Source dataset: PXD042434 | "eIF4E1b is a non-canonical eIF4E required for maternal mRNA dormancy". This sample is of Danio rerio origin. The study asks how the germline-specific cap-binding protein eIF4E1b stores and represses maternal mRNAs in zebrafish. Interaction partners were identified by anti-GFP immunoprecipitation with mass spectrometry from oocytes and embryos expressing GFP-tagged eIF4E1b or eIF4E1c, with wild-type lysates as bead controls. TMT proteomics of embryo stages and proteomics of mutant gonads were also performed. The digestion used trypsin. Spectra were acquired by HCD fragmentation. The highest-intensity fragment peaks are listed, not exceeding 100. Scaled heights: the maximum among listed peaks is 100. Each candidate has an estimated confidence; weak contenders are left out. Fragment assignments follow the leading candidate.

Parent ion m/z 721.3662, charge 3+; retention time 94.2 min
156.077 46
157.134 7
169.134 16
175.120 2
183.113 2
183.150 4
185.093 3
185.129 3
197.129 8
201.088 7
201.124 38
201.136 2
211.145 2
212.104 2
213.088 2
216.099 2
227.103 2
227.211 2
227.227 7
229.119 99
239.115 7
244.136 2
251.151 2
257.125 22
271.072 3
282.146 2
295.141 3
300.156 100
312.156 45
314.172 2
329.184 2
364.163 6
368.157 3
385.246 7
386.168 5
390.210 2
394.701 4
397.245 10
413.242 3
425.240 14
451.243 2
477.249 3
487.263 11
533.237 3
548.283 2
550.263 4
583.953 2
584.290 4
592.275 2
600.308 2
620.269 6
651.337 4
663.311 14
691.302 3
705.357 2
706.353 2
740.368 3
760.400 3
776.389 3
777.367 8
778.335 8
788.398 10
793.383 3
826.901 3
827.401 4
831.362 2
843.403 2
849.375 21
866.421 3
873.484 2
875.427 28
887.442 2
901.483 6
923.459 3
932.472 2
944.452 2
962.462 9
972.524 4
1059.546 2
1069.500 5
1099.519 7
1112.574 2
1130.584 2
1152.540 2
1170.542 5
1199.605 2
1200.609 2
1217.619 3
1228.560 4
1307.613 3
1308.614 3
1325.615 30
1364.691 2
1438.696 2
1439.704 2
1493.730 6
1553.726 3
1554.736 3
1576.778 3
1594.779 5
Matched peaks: 156.077 -> y1 | 157.134 -> AL-CO internal | 169.134 -> PV-CO internal | 183.150 -> LP-CO internal | 185.129 -> AL internal | 197.129 -> PV internal | 201.088 -> EA internal | 201.124 -> a2 | 211.145 -> LP internal | 227.103 -> PE internal | 229.119 -> b2 | 239.115 -> y2-H2O | 251.151 -> HI internal | 257.125 -> y2 | 282.146 -> b3-H2O | 300.156 -> b3 | 312.156 -> PVD internal | 314.172 -> EAL internal | 364.163 -> PEH internal | 368.157 -> y3-H2O | 385.246 -> a4 | 386.168 -> y3 | 413.242 -> b4 | 425.240 -> LPVD internal | 477.249 -> LPEH internal | 533.237 -> y4 | 548.283 -> PEHIA internal | 550.263 -> y10 2+ | 620.269 -> y5 | 651.337 -> PVDLPE internal | 663.311 -> y12 2+ | 691.302 -> y6 | 777.367 -> y14 2+ | 778.335 -> y7 | 826.901 -> y15 2+ | 827.401 -> y15 2+ M+1 | 831.362 -> y8-H2O | 849.375 -> y8 | 866.421 -> y16-H2O 2+ | 875.427 -> y16 2+ | 944.452 -> y9-H2O | 962.462 -> y9 | 1099.519 -> y10 | 1228.560 -> y11 | 1307.613 -> y12-H2O | 1308.614 -> y12-H2O M+1 | 1325.615 -> y12 | 1438.696 -> y13 | 1439.704 -> y13 M+1 | 1553.726 -> y14 | 1554.736 -> y14 M+1
Peptide candidates:
1. VEALPVDLPEHIASASFETH	0.99
PTMs: none
Molecular formula: C97H148N24O32
Error: +3.5 ppm
Backbone bonds with an ion: 18 of 19
Taxon: Danio rerio
Measured neutral mass: 2161.077 Da
Order not shown by the fragments: V1-E2